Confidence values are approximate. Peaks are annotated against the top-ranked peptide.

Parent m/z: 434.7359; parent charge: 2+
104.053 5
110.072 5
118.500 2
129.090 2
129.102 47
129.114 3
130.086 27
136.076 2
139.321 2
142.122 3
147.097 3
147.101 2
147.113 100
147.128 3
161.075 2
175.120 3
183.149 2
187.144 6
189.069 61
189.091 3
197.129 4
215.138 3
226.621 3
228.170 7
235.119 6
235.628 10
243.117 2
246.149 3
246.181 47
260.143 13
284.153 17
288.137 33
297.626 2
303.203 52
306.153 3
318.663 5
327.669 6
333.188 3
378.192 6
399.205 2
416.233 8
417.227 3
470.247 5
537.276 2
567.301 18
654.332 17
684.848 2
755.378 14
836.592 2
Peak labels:
- 175.120: y(1)
- 333.188: y(3)
- 470.247: y(4)
- 235.628: y(4) 2+
- 567.301: y(5)
- 284.153: y(5) 2+
- 654.332: y(6)
- 327.669: y(6) 2+
- 755.378: y(7)
- 378.192: y(7) 2+
- 215.138: b(2)
- 226.621: y(4)-H2O 2+
- 318.663: y(6)-H2O 2+
- 197.129: b(2)-H2O
- 187.144: a(2)
- 110.072: imm. H
- 129.114: imm. R
Possible sequences:
* ITSPHTGR	99%
PTMs: none
Elemental formula: C36H61N13O12
Cleavages seen: 6 of 7
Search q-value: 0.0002
Protein match: AMP-dependent synthetase and ligase (Amuc_1720, B2UMI2)
Position in protein: 538-545
Taxon: Akkermansia muciniphila
Observed mass: 867.457 Da
Residues the ladder does not order: T6-G7

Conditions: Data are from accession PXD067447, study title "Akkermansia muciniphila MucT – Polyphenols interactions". Species of origin: Akkermansia muciniphila ATCC BAA-835. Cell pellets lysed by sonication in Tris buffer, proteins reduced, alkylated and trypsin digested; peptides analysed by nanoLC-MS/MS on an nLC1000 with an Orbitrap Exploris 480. Experimental condition: strain: MucT (ATCC BAA-835); material: cells; medium: basal medium; treatment: vehicle control; time: 12 h. The enzyme used for digestion was trypsin. Spectra from Orbitrap Exploris 480, fragmentation method HCD.